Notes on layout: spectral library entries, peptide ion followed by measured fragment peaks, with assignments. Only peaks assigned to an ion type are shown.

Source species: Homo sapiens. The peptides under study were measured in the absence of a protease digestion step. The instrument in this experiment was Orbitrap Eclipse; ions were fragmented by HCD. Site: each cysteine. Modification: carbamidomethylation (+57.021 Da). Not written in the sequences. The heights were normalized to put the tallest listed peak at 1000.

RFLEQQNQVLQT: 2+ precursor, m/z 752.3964
230.112 751 y2-H2O
231.098 411 y2-NH3
248.123 297 y2
417.262 306 b3
522.764 627 b8 2+
546.305 471 b4
563.787 221 b9-NH3 2+
572.302 379 b9 2+
674.365 413 b5
802.415 420 b6
916.467 470 b7
1016.530 381 a8
1044.518 890 b8
1143.590 1000 b9
1228.673 538 a10
1256.675 885 b10
Confidence: near certain